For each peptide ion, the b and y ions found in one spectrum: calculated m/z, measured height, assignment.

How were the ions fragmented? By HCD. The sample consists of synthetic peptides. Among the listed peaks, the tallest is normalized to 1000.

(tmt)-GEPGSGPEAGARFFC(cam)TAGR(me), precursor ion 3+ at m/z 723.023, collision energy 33
Mz 189.13 rel 190 label y1
Mz 287.19 rel 70 label b1
Mz 416.23 rel 600 label b2
Mz 418.24 rel 30 label y4
Mz 578.27 rel 50 label y5
Mz 578.79 rel 30 label y10^2+
Mz 614.31 rel 870 label y11^2+
Mz 648.33 rel 120 label b12^2+
Mz 657.34 rel 80 label b5
Mz 714.36 rel 290 label b6
Mz 721.86 rel 60 label b13^2+
Mz 725.34 rel 100 label y6
Mz 727.35 rel 50 label y13^2+
Mz 755.86 rel 60 label y14^2+
Mz 795.40 rel 40 label b14^2+
Mz 799.38 rel 30 label y15^2+
Mz 872.41 rel 140 label y7
Mz 875.41 rel 40 label b15^2+
Mz 876.42 rel 1000 label y17^2+
Mz 925.94 rel 60 label b16^2+
Mz 940.46 rel 280 label b8
Mz 940.94 rel 50 label y18^2+
Mz 961.46 rel 70 label b17^2+
Mz 989.97 rel 260 label b18^2+
Mz 1011.49 rel 110 label b9
Mz 1068.52 rel 60 label b10
Mz 1139.55 rel 80 label b11

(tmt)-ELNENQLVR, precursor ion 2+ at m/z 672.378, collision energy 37
Mz 175.12 rel 1000 label y1
Mz 274.19 rel 140 label y2
Mz 359.21 rel 640 label b1
Mz 387.27 rel 80 label y3
Mz 472.30 rel 350 label b2
Mz 515.33 rel 80 label y4
Mz 586.34 rel 490 label b3
Mz 629.37 rel 360 label y5
Mz 715.38 rel 620 label b4
Mz 758.42 rel 130 label y6
Mz 829.43 rel 530 label b5
Mz 872.46 rel 330 label y7
Mz 957.48 rel 770 label b6
Mz 985.54 rel 620 label y8
Mz 1070.57 rel 340 label b7
Mz 1169.64 rel 260 label b8

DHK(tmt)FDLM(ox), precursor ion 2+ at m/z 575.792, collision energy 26
Mz 166.05 rel 190 label y1
Mz 253.09 rel 340 label b2
Mz 279.14 rel 230 label y2
Mz 379.21 rel 80 label b4^2+
Mz 436.73 rel 910 label b5^2+
Mz 493.27 rel 1000 label b6^2+
Mz 518.28 rel 140 label y6^2+
Mz 541.23 rel 130 label y4
Mz 610.35 rel 290 label b3
Mz 757.42 rel 150 label b4
Mz 872.45 rel 350 label b5
Mz 898.49 rel 310 label y5
Mz 985.53 rel 140 label b6

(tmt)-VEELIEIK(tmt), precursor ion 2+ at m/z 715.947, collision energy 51
Mz 329.24 rel 480 label b1
Mz 376.28 rel 270 label y1
Mz 458.28 rel 770 label b2
Mz 489.36 rel 110 label y2
Mz 587.32 rel 1000 label b3
Mz 618.40 rel 50 label y3
Mz 700.41 rel 290 label b4
Mz 731.49 rel 20 label y4
Mz 813.49 rel 50 label b5
Mz 844.57 rel 20 label y5
Mz 942.53 rel 30 label b6

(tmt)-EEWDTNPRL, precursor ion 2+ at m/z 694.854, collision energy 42
Mz 132.10 rel 10 label y1
Mz 288.20 rel 30 label y2
Mz 359.21 rel 570 label b1
Mz 385.26 rel 430 label y3
Mz 488.26 rel 750 label b2
Mz 499.30 rel 100 label y4
Mz 600.35 rel 890 label y5
Mz 629.31 rel 70 label b8^2+
Mz 674.33 rel 190 label b3
Mz 715.37 rel 70 label y6
Mz 789.36 rel 1000 label b4
Mz 890.41 rel 180 label b5
Mz 901.45 rel 120 label y7
Mz 1004.45 rel 210 label b6
Mz 1030.50 rel 90 label y8

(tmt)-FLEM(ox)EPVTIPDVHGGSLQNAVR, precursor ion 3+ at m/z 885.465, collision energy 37
Mz 175.12 rel 170 label y1
Mz 274.19 rel 20 label y2
Mz 345.22 rel 30 label y3
Mz 377.24 rel 130 label b1
Mz 459.27 rel 50 label y4
Mz 490.32 rel 170 label b2
Mz 519.78 rel 590 label y10^2+
Mz 569.31 rel 190 label y11^2+
Mz 587.33 rel 40 label y5
Mz 619.37 rel 360 label b3
Mz 626.82 rel 30 label y12^2+
Mz 675.35 rel 410 label y13^2+
Mz 700.41 rel 60 label y6
Mz 731.89 rel 40 label y14^2+
Mz 766.40 rel 190 label b4
Mz 787.44 rel 60 label y7
Mz 844.46 rel 200 label y8
Mz 895.44 rel 860 label b5
Mz 901.48 rel 1000 label y9
Mz 992.50 rel 30 label b6
Mz 1038.54 rel 370 label y10
Mz 1091.56 rel 90 label b7
Mz 1137.61 rel 200 label y11
Mz 1192.61 rel 120 label b8
Mz 1252.64 rel 70 label y12
Mz 1305.70 rel 30 label b9
Mz 1349.69 rel 640 label y13
Mz 1517.78 rel 20 label b11
Mz 1563.82 rel 30 label y15

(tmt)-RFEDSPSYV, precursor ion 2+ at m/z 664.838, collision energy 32
Mz 118.09 rel 80 label y1
Mz 281.15 rel 400 label y2
Mz 386.27 rel 40 label b1
Mz 389.21 rel 1000 label b4^2+
Mz 432.72 rel 260 label b5^2+
Mz 465.23 rel 190 label y4
Mz 481.25 rel 210 label b6^2+
Mz 524.77 rel 840 label b7^2+
Mz 552.27 rel 180 label y5
Mz 606.30 rel 680 label b8^2+
Mz 662.38 rel 70 label b3
Mz 777.41 rel 520 label b4
Mz 864.44 rel 180 label b5
Mz 1048.53 rel 350 label b7
Mz 1211.59 rel 60 label b8

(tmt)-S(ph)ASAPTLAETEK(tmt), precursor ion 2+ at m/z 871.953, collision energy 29
Mz 376.28 rel 690 label y1
Mz 397.17 rel 400 label b1
Mz 468.21 rel 70 label b2
Mz 505.32 rel 220 label y2
Mz 555.24 rel 90 label b3
Mz 559.32 rel 50 label y8^2+
Mz 594.84 rel 30 label y9^2+
Mz 606.37 rel 410 label y3
Mz 626.27 rel 340 label b4
Mz 735.41 rel 260 label y4
Mz 806.45 rel 330 label y5
Mz 937.46 rel 30 label b7
Mz 1008.50 rel 60 label b8
Mz 1020.58 rel 90 label y7
Mz 1117.63 rel 1000 label y8
Mz 1137.54 rel 50 label b9
Mz 1188.67 rel 260 label y9
Mz 1275.70 rel 180 label y10
Mz 1346.74 rel 200 label y11
Mz 1367.63 rel 50 label b11

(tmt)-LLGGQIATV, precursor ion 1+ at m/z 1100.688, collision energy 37
Mz 219.13 rel 20 label y2
Mz 343.25 rel 1000 label b1
Mz 456.34 rel 430 label b2
Mz 513.36 rel 250 label b3
Mz 570.38 rel 370 label b4
Mz 698.44 rel 840 label b5
Mz 811.52 rel 230 label b6
Mz 882.56 rel 120 label b7
Mz 983.61 rel 30 label b8

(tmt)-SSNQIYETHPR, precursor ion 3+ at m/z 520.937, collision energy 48
Mz 175.12 rel 390 label y1
Mz 205.12 rel 20 label y3^2+
Mz 255.64 rel 10 label y4^2+
Mz 272.17 rel 670 label y2
Mz 317.20 rel 460 label b1
Mz 404.23 rel 780 label b2
Mz 409.23 rel 120 label y3
Mz 510.28 rel 390 label y4
Mz 518.28 rel 1000 label b3
Mz 639.32 rel 250 label y5
Mz 646.34 rel 710 label b4
Mz 759.42 rel 60 label b5
Mz 802.38 rel 360 label y6
Mz 915.47 rel 30 label y7

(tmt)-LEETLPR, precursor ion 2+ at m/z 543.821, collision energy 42
Mz 175.12 rel 545 label y1
Mz 272.17 rel 571 label y2
Mz 343.25 rel 377 label b1
Mz 385.26 rel 104 label y3
Mz 472.30 rel 468 label b2
Mz 486.30 rel 455 label y4
Mz 601.34 rel 766 label b3
Mz 615.35 rel 299 label y5
Mz 702.39 rel 1000 label b4
Mz 744.39 rel 208 label y6
Mz 815.47 rel 299 label b5